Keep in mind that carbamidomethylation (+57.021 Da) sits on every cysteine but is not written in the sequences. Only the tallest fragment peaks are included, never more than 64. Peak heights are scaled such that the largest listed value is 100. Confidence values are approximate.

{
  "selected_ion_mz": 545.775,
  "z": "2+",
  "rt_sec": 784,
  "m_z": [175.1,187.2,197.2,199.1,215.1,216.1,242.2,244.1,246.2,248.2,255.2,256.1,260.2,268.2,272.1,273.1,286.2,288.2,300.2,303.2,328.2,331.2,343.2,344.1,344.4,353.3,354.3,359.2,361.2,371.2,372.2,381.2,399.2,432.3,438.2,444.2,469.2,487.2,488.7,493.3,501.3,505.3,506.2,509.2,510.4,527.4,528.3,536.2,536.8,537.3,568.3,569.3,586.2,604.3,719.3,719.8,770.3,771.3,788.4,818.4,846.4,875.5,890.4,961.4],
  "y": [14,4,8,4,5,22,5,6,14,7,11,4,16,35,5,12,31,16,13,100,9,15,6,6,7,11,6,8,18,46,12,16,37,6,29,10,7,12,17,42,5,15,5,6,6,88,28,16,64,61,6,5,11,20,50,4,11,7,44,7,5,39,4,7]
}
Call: ADGSKLSEGAR
Conf.: 99%
Chemical formula: C43H75N15O18; Theoretical neutral mass: 1089.5415 Da; Explained intensity: 27%; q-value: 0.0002; Protein: Ion transport domain-containing protein (AB1Y20_000001, A0AB34K3E4); Observed mass: 1089.535 Da; Residues the ladder does not order: A1-D2, K5-L6
Identified fragments: 303.2 (y3+) | 536.8 (prec-H2O++) | 788.4 (b8+) | 216.1 (a3+) | 260.2 (y5++) | 331.2 (b4+) | 246.2 (y2+) | 175.1 (y1+) | 770.3 (b8-H2O+) | 244.1 (b3+) | 432.3 (y4+) | 187.2 (b2+)

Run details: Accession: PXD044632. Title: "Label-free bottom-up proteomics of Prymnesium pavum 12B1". Source species: Prymnesium parvum. Experimental condition: strain: 12B1; material: lyophilized cell pellet; extract: tryptic peptides (urea/SDS lysate). Protease: trypsin. The spectra come from Orbitrap Fusion, and fragmentation was by CID. Low-resolution MS/MS; allow 0.5 m/z on fragment masses.